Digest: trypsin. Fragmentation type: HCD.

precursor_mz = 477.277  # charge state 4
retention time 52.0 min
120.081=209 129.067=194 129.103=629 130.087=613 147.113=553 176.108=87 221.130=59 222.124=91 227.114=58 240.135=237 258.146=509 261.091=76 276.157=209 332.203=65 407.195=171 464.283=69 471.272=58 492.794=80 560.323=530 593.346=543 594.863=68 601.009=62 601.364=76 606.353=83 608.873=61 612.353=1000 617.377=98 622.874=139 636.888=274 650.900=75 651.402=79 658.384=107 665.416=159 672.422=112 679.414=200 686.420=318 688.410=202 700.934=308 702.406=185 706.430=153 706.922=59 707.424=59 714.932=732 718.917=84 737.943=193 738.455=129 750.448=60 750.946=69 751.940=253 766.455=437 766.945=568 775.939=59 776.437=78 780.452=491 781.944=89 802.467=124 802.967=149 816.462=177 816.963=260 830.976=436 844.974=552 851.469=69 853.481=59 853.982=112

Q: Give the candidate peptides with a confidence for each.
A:
1. AGVSRAMLLRLFLAMEK, 99%

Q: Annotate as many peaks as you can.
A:
ion	m/z
Imm-F	120.081
b2	129.067
y1-H2O	129.103
y1-NH3	130.087
y1	147.113
y2-H2O	258.146
internal ME	261.091
y2	276.157
y3	407.195
b5	471.272
y14(3+)	560.323
y15(3+)	593.346
y16(3+)	612.353
y10(2+)	617.377
b12(2+)	658.384
b13(2+)	714.932
b14(2+)	750.448
b14(2+) 13C	750.946
y14-H2O(2+)	830.976
y7	851.469

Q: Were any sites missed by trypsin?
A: 2 altogether: after R5 and R10.

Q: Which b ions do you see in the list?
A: b2, b5, b12, b13 and b14.

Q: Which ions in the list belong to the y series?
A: y1, y2, y3, y7, y10, y14, y15 and y16.